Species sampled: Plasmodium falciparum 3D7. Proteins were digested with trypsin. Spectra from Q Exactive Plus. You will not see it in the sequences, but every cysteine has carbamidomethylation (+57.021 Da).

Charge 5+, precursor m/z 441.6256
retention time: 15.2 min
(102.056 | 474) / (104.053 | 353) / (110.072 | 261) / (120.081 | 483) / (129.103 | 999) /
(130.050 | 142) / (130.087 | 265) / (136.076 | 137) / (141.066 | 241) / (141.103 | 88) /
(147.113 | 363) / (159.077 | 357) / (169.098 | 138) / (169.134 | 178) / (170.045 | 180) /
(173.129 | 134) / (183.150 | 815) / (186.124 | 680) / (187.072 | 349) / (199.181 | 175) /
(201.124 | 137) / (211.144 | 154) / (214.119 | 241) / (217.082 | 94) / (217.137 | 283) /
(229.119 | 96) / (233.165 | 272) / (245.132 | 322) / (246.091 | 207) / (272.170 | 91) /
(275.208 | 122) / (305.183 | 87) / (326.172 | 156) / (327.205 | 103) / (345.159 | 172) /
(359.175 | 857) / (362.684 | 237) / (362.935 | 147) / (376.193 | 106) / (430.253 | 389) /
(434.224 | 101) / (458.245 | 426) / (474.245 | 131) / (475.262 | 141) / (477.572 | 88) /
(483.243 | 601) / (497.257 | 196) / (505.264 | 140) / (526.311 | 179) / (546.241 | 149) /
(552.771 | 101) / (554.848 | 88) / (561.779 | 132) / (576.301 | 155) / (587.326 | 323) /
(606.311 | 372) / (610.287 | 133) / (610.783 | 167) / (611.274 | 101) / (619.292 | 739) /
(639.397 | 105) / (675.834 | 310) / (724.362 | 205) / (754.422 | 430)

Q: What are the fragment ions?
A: 147.113 [y(1) +K], 275.208 [y(2) +K], 526.311 [y(4) +NH], 639.397 [y(5) +I], 497.257 [y(8)^2+ +CGH], 561.779 [y(9)^2+ +E], 619.292 [y(10)^2+ +D], 675.834 [y(11)^2+ +I], 724.362 [y(12)^2+ +P], 483.243 [y(12)^3+], 245.132 [b(2) +IM], 359.175 [b(3) +N], 458.245 [b(4) +V], 129.103 [y(1)-H2O], 130.087 [y(1)-NH3], 552.771 [y(9)-H2O^2+], 610.287 [y(10)-H2O^2+], 610.783 [y(10)-NH3^2+], 217.137 [a(2)], 430.253 [a(4)], 326.172 [internal PID], 327.205 [internal NVI], 345.159 [internal MNV], 102.056 [Imm-E], 104.053 [Imm-M], 110.072 [Imm-H]

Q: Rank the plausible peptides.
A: IMNVIGEPIDECGHINHKK
Posterior probability: 99%